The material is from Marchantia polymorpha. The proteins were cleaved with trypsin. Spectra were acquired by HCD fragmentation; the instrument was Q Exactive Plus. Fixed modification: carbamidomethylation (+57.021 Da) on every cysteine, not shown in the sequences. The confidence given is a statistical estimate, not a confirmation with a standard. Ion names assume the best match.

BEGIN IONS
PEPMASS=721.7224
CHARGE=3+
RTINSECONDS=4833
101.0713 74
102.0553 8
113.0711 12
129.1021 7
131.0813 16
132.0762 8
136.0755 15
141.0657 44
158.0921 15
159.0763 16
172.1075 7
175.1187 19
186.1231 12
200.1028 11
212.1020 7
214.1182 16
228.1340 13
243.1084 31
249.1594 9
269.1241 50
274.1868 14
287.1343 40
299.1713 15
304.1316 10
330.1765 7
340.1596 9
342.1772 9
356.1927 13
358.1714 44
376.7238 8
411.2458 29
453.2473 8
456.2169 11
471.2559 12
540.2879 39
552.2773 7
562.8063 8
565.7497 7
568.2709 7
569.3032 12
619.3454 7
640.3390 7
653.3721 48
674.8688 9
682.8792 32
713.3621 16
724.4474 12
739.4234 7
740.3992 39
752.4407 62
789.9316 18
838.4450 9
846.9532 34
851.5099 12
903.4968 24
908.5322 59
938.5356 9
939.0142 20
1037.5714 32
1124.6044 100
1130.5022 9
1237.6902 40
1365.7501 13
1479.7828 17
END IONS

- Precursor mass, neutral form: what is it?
  A neutral mass of 2162.145 Da follows from (m/z − 1.00728) × 3.

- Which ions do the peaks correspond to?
  1124.6044 y10, 101.0713 Imm-Q, 752.4407 y6, 908.5322 y8, 269.1241 b3-H2O, 653.3721 y5, 141.0657 b2-H2O, 358.1714 b4, 287.1343 b3, 1237.6902 y11, 740.3992 y13++, 540.2879 y4, 846.9532 y15++, 1037.5714 y9, 243.1084 int NQ, 411.2458 y3, 903.4968 y16++, 939.0142 y17++, 175.1187 y1, 789.9316 y14++, 1479.7828 y13, 131.0813 a2, 214.1182 int NV, 159.0763 b2, 299.1713 int ALN, 158.0921 y1-NH3, 274.1868 y2, 1365.7501 y12, 228.1340 int LN, 356.1927 int NQL, 186.1231 int NV-CO, 471.2559 b5, 851.5099 y7, 456.2169 int NVNQ, 200.1028 int QA, 838.4450 y15-NH3++, 342.1772 int VNQ, 340.1596 b4-H2O, 674.8688 y12-NH3++, 453.2473 b5-H2O, 102.0553 Imm-E, 376.7238 y6++, 562.8063 y10++, 330.1765 a4, 172.1075 int QA-CO, 568.2709 b6-NH3, 619.3454 y11++

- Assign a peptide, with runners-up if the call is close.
  * GTQALNVNQLSEGVVLEHVR - secure, 99%

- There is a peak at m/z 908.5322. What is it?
  Peak at m/z 908.5322, assigned y8: the last 8 residues (GVVLEHVR), charge 1+.

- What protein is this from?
  Tyrosinase copper-binding domain-containing protein (Mp_5g15320, A0AAF6BIM1), residues 486 to 505.

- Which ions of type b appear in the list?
  b2, b3, b4 and b5.